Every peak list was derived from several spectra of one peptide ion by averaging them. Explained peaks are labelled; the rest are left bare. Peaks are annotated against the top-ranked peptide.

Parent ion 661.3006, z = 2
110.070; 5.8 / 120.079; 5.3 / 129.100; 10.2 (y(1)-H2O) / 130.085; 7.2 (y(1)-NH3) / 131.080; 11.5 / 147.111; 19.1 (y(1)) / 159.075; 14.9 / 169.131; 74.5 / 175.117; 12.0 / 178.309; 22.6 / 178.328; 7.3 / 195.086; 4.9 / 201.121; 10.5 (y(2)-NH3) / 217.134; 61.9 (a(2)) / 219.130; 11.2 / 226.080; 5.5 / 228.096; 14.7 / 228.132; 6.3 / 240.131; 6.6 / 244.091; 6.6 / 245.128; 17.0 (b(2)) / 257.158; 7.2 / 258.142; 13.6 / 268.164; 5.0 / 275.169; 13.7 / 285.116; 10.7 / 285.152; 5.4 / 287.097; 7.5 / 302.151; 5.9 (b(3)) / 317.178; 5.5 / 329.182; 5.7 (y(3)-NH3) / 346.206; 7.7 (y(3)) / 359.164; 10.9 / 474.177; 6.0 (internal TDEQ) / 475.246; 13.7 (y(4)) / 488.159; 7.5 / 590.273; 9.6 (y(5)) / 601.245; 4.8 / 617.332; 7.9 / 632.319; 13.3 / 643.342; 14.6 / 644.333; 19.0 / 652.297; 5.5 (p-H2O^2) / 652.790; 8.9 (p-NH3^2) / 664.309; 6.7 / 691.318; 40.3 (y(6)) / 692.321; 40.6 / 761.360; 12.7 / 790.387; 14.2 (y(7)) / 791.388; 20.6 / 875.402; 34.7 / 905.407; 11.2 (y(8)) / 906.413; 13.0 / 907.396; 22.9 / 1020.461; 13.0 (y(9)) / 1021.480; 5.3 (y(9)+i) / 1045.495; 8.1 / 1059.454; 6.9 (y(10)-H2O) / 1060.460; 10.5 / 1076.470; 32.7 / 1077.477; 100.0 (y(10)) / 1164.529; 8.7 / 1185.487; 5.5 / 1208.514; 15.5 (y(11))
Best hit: LMGN[+0.9840]DVTDEQAK (prob. 0.90) or LMGNDVTDEQ[+0.9840]AK (prob. 0.10)
Same sequence; the site is what is uncertain.
Calculated monoisotopic mass: 1320.5867 Da
Share of listed intensity explained: 41%
Organism: Escherichia coli

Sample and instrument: Taxonomy: Escherichia coli. Fragmentation by HCD.